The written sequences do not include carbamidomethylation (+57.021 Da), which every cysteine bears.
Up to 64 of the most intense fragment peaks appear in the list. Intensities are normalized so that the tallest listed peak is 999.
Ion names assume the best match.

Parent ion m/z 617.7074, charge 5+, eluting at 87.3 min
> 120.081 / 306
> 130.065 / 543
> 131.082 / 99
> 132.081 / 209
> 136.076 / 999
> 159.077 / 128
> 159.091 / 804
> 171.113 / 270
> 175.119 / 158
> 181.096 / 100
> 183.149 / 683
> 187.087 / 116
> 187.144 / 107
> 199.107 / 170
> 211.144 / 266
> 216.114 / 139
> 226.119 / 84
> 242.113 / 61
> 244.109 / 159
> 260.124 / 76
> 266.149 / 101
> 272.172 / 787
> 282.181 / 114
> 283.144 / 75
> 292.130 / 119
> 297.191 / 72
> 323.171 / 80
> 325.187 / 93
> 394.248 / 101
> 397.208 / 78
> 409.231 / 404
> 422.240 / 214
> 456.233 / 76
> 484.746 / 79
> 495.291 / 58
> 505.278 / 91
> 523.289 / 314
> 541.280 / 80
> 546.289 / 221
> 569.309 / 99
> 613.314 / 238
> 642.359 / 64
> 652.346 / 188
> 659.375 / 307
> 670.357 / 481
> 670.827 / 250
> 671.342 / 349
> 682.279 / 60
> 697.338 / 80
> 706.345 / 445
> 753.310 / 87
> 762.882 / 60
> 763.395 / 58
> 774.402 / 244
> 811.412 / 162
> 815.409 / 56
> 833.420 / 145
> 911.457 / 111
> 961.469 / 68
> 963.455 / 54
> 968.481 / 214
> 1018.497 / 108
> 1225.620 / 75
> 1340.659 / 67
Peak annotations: 175.12 = y(1) +R, 272.17 = y(2) +P, 409.23 = y(3) +H, 546.29 = y(4) +H, 659.38 = y(5) +I, 774.40 = y(6) +D, 911.46 = y(7) +H, 456.23 = y(7)²⁺, 968.48 = y(8) +G, 484.75 = y(8)²⁺, 1225.62 = y(11) +GSL, 613.31 = y(11)²⁺, 670.83 = y(12)²⁺ +N[Deamidated], 706.35 = y(13)²⁺ +A, 762.88 = y(14)²⁺ +I, 811.41 = y(15)²⁺ +P, 199.11 = b(2) +TP, 523.29 = b(6), 670.36 = b(7) +F, 833.42 = b(8) +Y, 961.47 = b(9) +Q, 1018.50 = b(10) +G, 697.34 = y(13)-H2O²⁺, 181.10 = b(2)-H2O, 505.28 = b(6)-H2O, 652.35 = b(7)-H2O, 815.41 = b(8)-H2O, 171.11 = a(2), 495.29 = a(6), 642.36 = a(7), 131.08 = internal SA-CO, 159.08 = internal SA, 183.15 = internal PI-CO, 211.14 = internal PI, 216.11 = internal GW-CO, 226.12 = internal PAG, 242.11 = internal SAT-H2O, 244.11 = internal GW, 260.12 = internal SAT, 266.15 = internal PPA, 282.18 = internal PIA, 292.13 = internal YQ, 323.17 = internal PPAG, 325.19 = internal PAGV, 397.21 = internal PIAN[Deamidated], 422.24 = internal PPAGV, 569.31 = internal PPAGVF, 120.08 = Imm-F, 136.08 = Imm-Y, 159.09 = Imm-W
Peptide candidates:
* TPPAGVFYQGWSATPIAN[Deamidated]GSLGHDIHHPR, confident, 99%
Modified residues: deamidation on N18
Chemical formula: C140H202N40O40
Monoisotopic mass: 3083.5002 Da
Precursor mass error: +0.1 ppm
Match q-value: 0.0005

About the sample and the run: Proteolytic enzyme: trypsin. These spectra were measured on Q Exactive HF.